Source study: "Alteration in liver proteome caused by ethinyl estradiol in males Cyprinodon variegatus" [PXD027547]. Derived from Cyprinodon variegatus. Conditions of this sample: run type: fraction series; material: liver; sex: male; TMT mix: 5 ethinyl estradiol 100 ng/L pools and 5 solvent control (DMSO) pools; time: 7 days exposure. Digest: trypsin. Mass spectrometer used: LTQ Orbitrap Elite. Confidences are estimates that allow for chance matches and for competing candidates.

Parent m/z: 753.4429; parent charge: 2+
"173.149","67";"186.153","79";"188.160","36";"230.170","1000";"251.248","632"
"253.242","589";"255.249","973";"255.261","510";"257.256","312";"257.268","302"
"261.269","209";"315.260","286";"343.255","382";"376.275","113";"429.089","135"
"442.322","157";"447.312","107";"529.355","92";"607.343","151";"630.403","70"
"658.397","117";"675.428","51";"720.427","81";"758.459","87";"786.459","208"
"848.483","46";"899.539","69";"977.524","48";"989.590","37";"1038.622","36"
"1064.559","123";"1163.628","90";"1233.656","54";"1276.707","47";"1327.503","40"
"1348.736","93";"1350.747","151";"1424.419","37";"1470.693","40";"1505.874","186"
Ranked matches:
- [TMT6plex]-IVSEQLC[Carbamidomethyl]AK[TMT6plex]: 99%
Molecular formula: C60[13C]8H118N14[15N]2O19S | Precursor mass error: +1.6 ppm | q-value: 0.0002 | Precursor neutral mass: 1504.871 Da | Residues whose order the peaks leave open: none
Peak labels:
230.170 → tag ion
315.260 → a1
343.255 → b1
376.275 → y1
442.322 → b2
447.312 → y2
529.355 → b3
607.343 → y3
630.403 → a4
658.397 → b4
720.427 → y4
758.459 → a5
786.459 → b5
848.483 → y5
899.539 → b6
977.524 → y6
1064.559 → y7
1163.628 → y8
1505.874 → p